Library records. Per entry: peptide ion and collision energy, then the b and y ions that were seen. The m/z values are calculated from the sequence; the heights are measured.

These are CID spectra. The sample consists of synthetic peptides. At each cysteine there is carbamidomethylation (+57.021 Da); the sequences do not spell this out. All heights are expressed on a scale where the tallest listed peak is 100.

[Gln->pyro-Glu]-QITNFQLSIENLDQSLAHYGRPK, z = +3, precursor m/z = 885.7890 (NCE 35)
326.17 : 1 b3 / 440.21 : 9 b4 /
457.29 : 1 y4 / 578.81 : 6 y10^2 /
587.28 : 41 b5 / 620.35 : 3 y5 /
715.34 : 10 b6 / 828.45 : 25 y7 /
870.96 : 23 y15^2 / 915.46 : 40 b8 /
971.01 : 100 y17^2 / 1018.51 : 3 b18^2 /
1028.54 : 3 b9 / 1035.04 : 86 y18^2 /
1100.04 : 3 b19^2 / 1108.58 : 38 y19^2 /
1156.62 : 3 y10 / 1157.58 : 4 b10 /
1165.60 : 6 y20^2 / 1255.13 : 1 b22^2 /
1384.71 : 3 b12

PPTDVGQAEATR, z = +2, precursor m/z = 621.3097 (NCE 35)
195.11 : 2 b2 / 276.17 : 3 y2 /
296.16 : 8 b3 / 347.20 : 19 y3 /
411.19 : 59 b4 / 416.22 : 1 y8^2 /
476.25 : 9 y4 / 510.26 : 15 b5 /
524.26 : 2 y10^2 / 547.28 : 21 y5 /
567.28 : 2 b6 / 572.78 : 100 y11^2 /
675.34 : 11 y6 / 695.34 : 4 b7 /
732.36 : 81 y7 / 766.37 : 4 b8 /
831.43 : 69 y8 / 895.42 : 17 b9 /
946.46 : 28 y9 / 966.45 : 5 b10 /
1047.51 : 29 y10 / 1067.50 : 2 b11 /
1144.56 : 25 y11

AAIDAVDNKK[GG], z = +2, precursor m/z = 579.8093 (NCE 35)
256.17 : 8 b3 / 261.16 : 14 y1 /
371.19 : 19 b4 / 389.25 : 8 y2 /
394.72 : 3 y6^2 / 442.23 : 27 b5 /
452.23 : 13 y7^2 / 503.29 : 51 y3 /
508.77 : 59 y8^2 / 541.30 : 36 b6 /
544.29 : 6 y9^2 / 618.32 : 100 y4 /
656.33 : 31 b7 / 717.39 : 63 y5 /
770.37 : 5 b8 / 788.43 : 34 y6 /
898.46 : 10 b9 / 903.45 : 47 y7 /
1016.54 : 4 y8

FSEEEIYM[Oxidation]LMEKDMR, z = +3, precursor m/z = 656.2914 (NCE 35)
235.11 : 6 b2 / 306.16 : 22 y2 /
364.15 : 2 b3 / 405.19 : 2 y6^2 /
461.73 : 2 y7^2 / 493.19 : 3 b4 /
535.25 : 5 y8^2 / 549.28 : 3 y4 /
616.78 : 18 y9^2 / 622.24 : 4 b5 /
673.32 : 16 y10^2 / 678.32 : 2 y5 /
735.32 : 4 b6 / 737.84 : 28 y11^2 /
773.84 : 1 b12^2 / 802.36 : 24 y12^2 /
809.36 : 1 y6 / 831.36 : 31 b13^2 /
866.88 : 100 y13^2 / 898.38 : 2 b7 /
910.40 : 26 y14^2 / 922.45 : 1 y7 /
1158.50 : 1 b9

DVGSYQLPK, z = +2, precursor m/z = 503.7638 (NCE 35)
215.10 : 27 b2 / 243.16 : 3 y4^2 /
244.17 : 15 y2 / 272.12 : 3 b3 /
357.25 : 10 y3 / 359.16 : 6 b4 /
368.21 : 1 y6^2 / 396.72 : 4 y7^2 /
446.25 : 7 y8^2 / 485.31 : 23 y4 /
522.22 : 1 b5 / 648.37 : 15 y5 /
650.28 : 5 b6 / 735.40 : 7 y6 /
763.36 : 14 b7 / 792.43 : 100 y7

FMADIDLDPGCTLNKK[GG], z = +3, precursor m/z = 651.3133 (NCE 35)
252.15 : 2 y3^2 / 261.16 : 2 y1 /
279.12 : 9 b2 / 350.15 : 2 b3 /
359.22 : 2 y5^2 / 389.25 : 3 y2 /
439.23 : 3 y6^2 / 465.18 : 4 b4 /
467.74 : 2 y7^2 / 503.29 : 7 y3 /
516.27 : 29 y8^2 / 573.78 : 9 y9^2 /
578.26 : 10 b5 / 616.38 : 7 y4 /
630.32 : 19 y10^2 / 687.84 : 9 y11^2 /
693.29 : 3 b6 / 717.43 : 8 y5 /
744.38 : 11 y12^2 / 801.89 : 18 y13^2 /
806.38 : 4 b7 / 837.41 : 100 y14^2 /
846.39 : 16 b15^2 / 877.46 : 3 y6 /
902.93 : 10 y15^2 / 921.40 : 7 b8 /
934.48 : 3 y7 / 1031.53 : 5 y8 /
1075.48 : 2 b10 / 1146.56 : 1 y9

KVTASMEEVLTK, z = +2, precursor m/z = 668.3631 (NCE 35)
228.17 : 6 b2 / 248.16 : 8 y2 /
329.22 : 2 b3 / 361.24 : 7 y3 /
400.26 : 4 b4 / 460.31 : 12 y4 /
487.29 : 2 b5 / 488.24 : 1 b9^2 /
589.36 : 8 y5 / 595.31 : 6 b11^2 /
604.32 : 2 y11^2 / 618.33 : 4 b6 /
718.40 : 10 y6 / 747.37 : 4 b7 /
849.44 : 15 y7 / 876.41 : 11 b8 /
936.47 : 33 y8 / 975.48 : 13 b9 /
1007.51 : 23 y9 / 1088.57 : 16 b10 /
1108.56 : 100 y10 / 1189.61 : 11 b11 /
1207.62 : 39 y11

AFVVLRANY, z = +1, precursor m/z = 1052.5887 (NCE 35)
318.18 : 18 b3 / 367.16 : 1 y3 /
417.25 : 27 b4 / 523.26 : 6 y4 /
530.33 : 16 b5 / 636.35 : 15 y5 /
686.43 : 100 b6 / 735.41 : 14 y6 /
757.47 : 22 b7 / 834.48 : 14 y7 /
871.51 : 91 b8 / 981.55 : 8 y8

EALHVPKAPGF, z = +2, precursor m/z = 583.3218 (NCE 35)
201.09 : 2 b2 / 223.11 : 2 y2 /
314.17 : 6 b3 / 320.16 : 55 y3 /
391.20 : 14 y4 / 423.75 : 6 b8^2 /
426.74 : 19 y8^2 / 451.23 : 57 b4 /
472.27 : 4 b9^2 / 483.28 : 8 y9^2 /
500.78 : 5 b10^2 / 519.29 : 13 y5 /
550.30 : 94 b5 / 616.35 : 100 y6 /
647.35 : 3 b6 / 715.41 : 33 y7 /
775.45 : 6 b7 / 846.48 : 28 b8 /
852.47 : 19 y8 / 1000.56 : 1 b10

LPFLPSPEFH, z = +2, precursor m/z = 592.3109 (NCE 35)
211.14 : 3 b2 / 303.15 : 5 y2 /
357.17 : 9 y6^2 / 358.21 : 39 b3 /
471.30 : 30 b4 / 487.24 : 2 y8^2 /
529.24 : 8 y4 / 535.77 : 30 y9^2 /
568.35 : 2 b5 / 616.27 : 3 y5 /
655.38 : 2 b6 / 713.33 : 100 y6 /
826.41 : 10 y7 / 881.48 : 8 b8 /
973.48 : 12 y8 / 1028.55 : 6 b9 /
1070.53 : 1 y9

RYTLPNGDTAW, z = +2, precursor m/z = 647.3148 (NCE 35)
205.10 : 23 y1 / 276.13 : 11 y2 /
316.18 : 2 b5^2 / 320.17 : 3 b2 /
377.18 : 4 y3 / 401.71 : 1 b7^2 /
421.22 : 8 b3 / 459.23 : 2 b8^2 /
492.21 : 7 y4 / 509.75 : 16 b9^2 /
534.30 : 95 b4 / 545.27 : 34 b10^2 /
549.23 : 4 y5 / 631.36 : 4 b5 /
663.27 : 1 y6 / 745.40 : 9 b6 /
760.33 : 77 y7 / 802.42 : 4 b7 /
873.41 : 8 y8 / 917.45 : 11 b8 /
974.46 : 4 y9 / 1018.50 : 22 b9 /
1089.53 : 100 b10

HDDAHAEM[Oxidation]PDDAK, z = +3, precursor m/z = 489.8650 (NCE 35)
218.15 : 21 y2 / 253.09 : 2 b2 /
288.61 : 9 b5^2 / 324.13 : 5 b6^2 /
333.18 : 4 y3 / 368.12 : 12 b3 /
388.65 : 12 b7^2 / 411.17 : 2 y7^2 /
439.16 : 4 b4 / 446.69 : 4 y8^2 /
448.20 : 2 y4 / 462.17 : 17 b8^2 /
545.26 : 7 y5 / 550.74 : 24 y10^2 /
568.21 : 9 b10^2 / 576.22 : 7 b5 /
608.25 : 4 y11^2 / 625.72 : 100 b11^2 /
647.25 : 3 b6 / 661.24 : 7 b12^2 /
665.76 : 9 y12^2 / 692.29 : 4 y6 /
776.30 : 4 b7 / 821.33 : 4 y7 /
892.37 : 4 y8 / 923.33 : 3 b8

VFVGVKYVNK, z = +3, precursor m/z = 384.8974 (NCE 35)
247.14 : 14 b2 / 262.15 : 1 y4^2 /
346.21 : 1 b3 / 375.73 : 2 y6^2 /
404.24 : 15 y7^2 / 453.77 : 100 y8^2 /
523.29 : 2 y4 / 527.31 : 69 y9^2